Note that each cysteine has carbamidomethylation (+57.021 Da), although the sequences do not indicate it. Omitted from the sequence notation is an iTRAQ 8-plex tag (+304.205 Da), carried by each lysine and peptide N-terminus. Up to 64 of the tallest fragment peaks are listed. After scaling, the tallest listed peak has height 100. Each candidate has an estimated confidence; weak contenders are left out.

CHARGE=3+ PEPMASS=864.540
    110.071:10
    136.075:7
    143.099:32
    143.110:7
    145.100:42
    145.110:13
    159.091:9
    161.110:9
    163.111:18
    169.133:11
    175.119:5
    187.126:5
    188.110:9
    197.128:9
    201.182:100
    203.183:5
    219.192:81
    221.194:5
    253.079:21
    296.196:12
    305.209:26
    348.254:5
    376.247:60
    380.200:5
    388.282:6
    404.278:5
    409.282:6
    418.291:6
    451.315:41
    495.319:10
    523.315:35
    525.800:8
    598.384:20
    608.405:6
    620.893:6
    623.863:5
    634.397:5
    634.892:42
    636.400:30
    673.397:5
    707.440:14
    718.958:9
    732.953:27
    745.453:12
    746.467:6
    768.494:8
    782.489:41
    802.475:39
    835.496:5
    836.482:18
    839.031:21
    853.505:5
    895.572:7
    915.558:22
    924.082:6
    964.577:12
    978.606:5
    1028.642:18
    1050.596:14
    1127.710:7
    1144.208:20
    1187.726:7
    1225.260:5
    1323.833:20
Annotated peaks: 169.133 [internal PV-CO], 197.128 [internal PV], 296.196 [internal PVV], 305.209 [cleaved tag], 348.254 [a1], 376.247 [b1], 409.282 [internal PVVI], 451.315 [y1], 495.319 [a2], 523.315 [b2], 598.384 [y2], 608.405 [a3], 634.892 [b6++], 636.400 [b3], 707.440 [b4], 732.953 [b8++], 745.453 [y3], 746.467 [internal IAEK], 782.489 [b9++], 802.475 [y4], 836.482 [b5], 839.031 [b10++], 895.572 [b11++], 915.558 [y5], 924.082 [b12++], 978.606 [y12++], 1028.642 [y6], 1127.710 [y7], 1323.833 [y9]
Candidate sequences:
#1 AFIAEKPVVIIGFFK, probability 0.99
PTMs: only the fixed ones
Observed mass: 2590.598 Da
Order not fixed by the main ion series: P7-V8

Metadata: Source species: Penaeus vannamei. The sample: material: hepatopancreas; treatment: white spot syndrome virus infection; time: 12 h post infection. Digestion enzyme: trypsin. The peptides were measured on Q Exactive HF.